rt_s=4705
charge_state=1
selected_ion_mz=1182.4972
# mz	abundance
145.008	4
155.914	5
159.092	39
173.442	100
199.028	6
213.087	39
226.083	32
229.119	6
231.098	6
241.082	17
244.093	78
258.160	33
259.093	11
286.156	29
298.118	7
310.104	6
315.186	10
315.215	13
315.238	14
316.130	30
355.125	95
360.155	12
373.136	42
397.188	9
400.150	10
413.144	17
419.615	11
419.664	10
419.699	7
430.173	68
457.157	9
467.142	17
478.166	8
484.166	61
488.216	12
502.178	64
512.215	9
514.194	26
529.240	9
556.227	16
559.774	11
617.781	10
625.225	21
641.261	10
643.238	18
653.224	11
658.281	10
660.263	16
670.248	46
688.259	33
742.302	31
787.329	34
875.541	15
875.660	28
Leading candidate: EENEWVVDY - confident, 99%
Mods: none | Theoretical neutral mass: 1181.4877 Da | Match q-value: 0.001 | Protein: 28S rRNA (cytosine(4447)-C(5))-methyltransferase (NOP2, P46087) | Taxon: Homo sapiens
Identified fragments:
259.09 → b2 +EE
373.14 → b3 +N
502.18 → b4 +E
688.26 → b5 +W
787.33 → b6 +V
484.17 → b4-H2O
670.25 → b5-H2O
231.10 → a2
660.26 → a5
430.17 → NEW internal
529.24 → NEWV internal
159.09 → immonium W

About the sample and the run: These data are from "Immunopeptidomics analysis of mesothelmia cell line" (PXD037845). Species sampled: Homo sapiens. No protease step here; the peptides were measured undigested. Source instrument: Orbitrap Fusion.